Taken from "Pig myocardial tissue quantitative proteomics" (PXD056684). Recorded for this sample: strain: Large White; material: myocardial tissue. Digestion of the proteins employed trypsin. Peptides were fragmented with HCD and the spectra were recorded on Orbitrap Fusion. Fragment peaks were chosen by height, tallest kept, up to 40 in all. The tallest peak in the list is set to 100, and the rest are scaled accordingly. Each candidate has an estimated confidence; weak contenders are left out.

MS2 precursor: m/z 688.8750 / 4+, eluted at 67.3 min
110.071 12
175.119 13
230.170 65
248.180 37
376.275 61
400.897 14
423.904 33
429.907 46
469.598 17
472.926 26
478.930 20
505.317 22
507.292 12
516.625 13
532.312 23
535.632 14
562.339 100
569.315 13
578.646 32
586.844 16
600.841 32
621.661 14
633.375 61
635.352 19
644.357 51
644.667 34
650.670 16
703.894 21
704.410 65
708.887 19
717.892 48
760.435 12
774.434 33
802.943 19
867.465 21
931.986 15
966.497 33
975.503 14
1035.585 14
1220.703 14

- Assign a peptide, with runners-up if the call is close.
  [TMT6plex]-EK[TMT6plex]YPSHSFIGEESVAAGEK[TMT6plex]
Certainty: 99%

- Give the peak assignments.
  110.071,immonium H
230.170,whole tag
376.275,y1
400.897,b6 3+
429.907,b7 3+
478.930,b8 3+
505.317,y2
516.625,b9 3+
532.312,b5 2+
535.632,b10 3+
562.339,y3
578.646,b11 3+
600.841,b6 2+
621.661,b12 3+
633.375,y4
635.352,b7-H2O 2+
644.357,b7 2+
650.670,b13 3+
704.410,y5
708.887,b8-H2O 2+
717.892,b8 2+
774.434,b9 2+
802.943,b10 2+
867.465,b11 2+
931.986,b12 2+
966.497,b13-H2O 2+
975.503,b13 2+

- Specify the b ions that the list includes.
  b5, b6, b7, b8, b9, b10, b11, b12 and b13.

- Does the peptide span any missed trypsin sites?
  1 in total, after K2.

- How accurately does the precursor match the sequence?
  Error +0.8 ppm vs. calculated m/z 688.8745.